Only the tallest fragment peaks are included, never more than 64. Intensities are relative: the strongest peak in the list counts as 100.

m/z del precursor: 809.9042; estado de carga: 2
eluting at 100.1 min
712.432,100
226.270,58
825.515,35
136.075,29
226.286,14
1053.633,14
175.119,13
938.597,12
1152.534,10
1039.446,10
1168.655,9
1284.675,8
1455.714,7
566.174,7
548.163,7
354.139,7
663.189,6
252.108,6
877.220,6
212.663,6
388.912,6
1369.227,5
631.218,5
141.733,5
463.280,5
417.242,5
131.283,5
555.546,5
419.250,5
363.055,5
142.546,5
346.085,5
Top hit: YGDDDDLLPVVLER, 0.99
Formula: C71H111N17O26; Theoretical neutral mass: 1617.7886 Da; Bond coverage: 8 of 13; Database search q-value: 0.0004; Source protein: Putative aquaporin (CHLRE_12g549300v5, Q5VLJ9); Residues the ladder does not order: G2-D4, P9-V11, L12-E13
What each peak is: 136.075 immonium Y; 175.119 y1; 346.085 DDD internal; 417.242 y3; 548.163 b5-H2O; 566.174 b5; 663.189 b6-H2O; 712.432 y6; 825.515 y7; 938.597 y8; 1053.633 y9; 1168.655 y10; 1455.714 y13

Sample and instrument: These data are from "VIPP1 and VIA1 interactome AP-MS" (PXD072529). Organisms in this study: Synechocystis sp. PCC 6803 and Chlamydomonas reinhardtii. Experimental condition: extract: co-immunoprecipitation eluate, in-gel trypsin digest. Proteolytic enzyme: trypsin. Precursors were fragmented using HCD.